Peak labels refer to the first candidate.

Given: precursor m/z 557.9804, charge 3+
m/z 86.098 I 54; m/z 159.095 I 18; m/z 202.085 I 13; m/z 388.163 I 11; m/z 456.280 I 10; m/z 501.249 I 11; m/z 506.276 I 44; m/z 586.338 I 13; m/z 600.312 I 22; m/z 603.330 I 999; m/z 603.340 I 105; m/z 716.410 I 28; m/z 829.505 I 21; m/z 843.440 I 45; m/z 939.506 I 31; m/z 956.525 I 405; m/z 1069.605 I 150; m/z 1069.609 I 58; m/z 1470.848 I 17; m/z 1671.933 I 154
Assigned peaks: y5 = 603.33; b8 = 956.53; precursor = 1671.93; b9 = 1069.61; imm L/I = 86.10; b7 = 843.44; y4 = 506.28; b8-NH3 = 939.51; y6 = 716.41; b5 = 600.31; y7 = 829.51; imm W = 159.10; y12 = 1470.85; b2 = 202.09; y10^2 = 586.34; b4 = 501.25; b3 = 388.16; int LVDK = 456.28
Peptide matches:
- SNWLVDKLIPSIMR	99%
Elemental formula: C76H126N20O20S
Calculated mass: 1670.9178 Da
Mass error: +0.9 ppm
Cleavages seen: 8 of 13
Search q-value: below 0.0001
From protein: Acetyl-coenzyme A carboxylase carboxyl transferase subunit beta (accD, Q3KF15)
Species: Pseudomonas fluorescens
Measured neutral mass: 1670.919 Da
Order not shown by the fragments: S1-N2, D6-K7, S11-R14

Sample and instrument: Source species: Pseudomonas fluorescens. Pseudomonas fluorescens isolates from an apple packhouse that inhibit Listeria on solid media were profiled by whole-cell lysate proteomics to compare secretion system proteins, especially the type VI secretion system, among strains. Four strains were analysed. The sample: material: cells; medium: BHI broth; time: 24 h growth; extract: whole-cell lysate, tryptic digest. Proteolysis: trypsin. The spectra were recorded on TripleTOF 6600.